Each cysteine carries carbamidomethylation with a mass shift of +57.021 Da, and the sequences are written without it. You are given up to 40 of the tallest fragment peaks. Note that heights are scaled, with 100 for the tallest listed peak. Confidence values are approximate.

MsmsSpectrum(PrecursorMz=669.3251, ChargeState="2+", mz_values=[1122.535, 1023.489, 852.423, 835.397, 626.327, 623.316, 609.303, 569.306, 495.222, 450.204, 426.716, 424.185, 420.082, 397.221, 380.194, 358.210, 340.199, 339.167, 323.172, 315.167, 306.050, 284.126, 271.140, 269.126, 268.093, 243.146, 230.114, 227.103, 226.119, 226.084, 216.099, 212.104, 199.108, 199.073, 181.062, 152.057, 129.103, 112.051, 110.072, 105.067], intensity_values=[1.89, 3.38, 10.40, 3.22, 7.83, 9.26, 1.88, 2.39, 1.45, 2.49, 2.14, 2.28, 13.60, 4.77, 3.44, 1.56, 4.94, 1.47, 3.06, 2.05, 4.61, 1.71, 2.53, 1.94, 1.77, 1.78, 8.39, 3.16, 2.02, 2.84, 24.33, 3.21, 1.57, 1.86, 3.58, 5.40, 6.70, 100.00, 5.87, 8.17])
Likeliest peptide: SQVGNPEGPNKPN
Match confidence: secure, 99%
Other contenders: n/a
PTMs: none
Formula: C55H88N18O21
Calculated monoisotopic mass: 1336.6371 Da
Precursor error: -1.1 ppm
Explained intensity: 36%
Bond coverage: 7 of 12
Source protein: Fructose-bisphosphate aldolase (fba, P53444)
Position in protein: 316-328
Peptide ends: one end was not made by the enzyme
Order taken from the database: S1-Q2, G4-N5, P6-E7, P9-N10, P12-N13
Fragment matches: {"b2-17": 199.073, "y2-18": 212.104, "b2": 216.099, "y2": 230.114, "int GNP": 269.126, "int VGN": 271.140, "int PEG": 284.126, "b3": 315.167, "y3-18": 340.199, "y3": 358.210, "int GPNK": 397.221, "y8^2+": 426.716, "int PEGPN": 495.222, "y5": 569.306, "y6-17": 609.303, "int PEGPNK": 623.316, "y6": 626.327, "y8-17": 835.397, "y8": 852.423, "y10": 1023.489}

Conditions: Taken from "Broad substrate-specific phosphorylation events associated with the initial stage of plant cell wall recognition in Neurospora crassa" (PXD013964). In terms of species, the sample is from Neurospora crassa. Sample conditions: strain: FGSC 2489; genotype: wild type; medium: Vogel's salts, pre-grown on 2% sucrose; treatment: cellobiose; dose: 0.5%; time: 2 minute. Digestion was done with trypsin. Instrument: Q Exactive.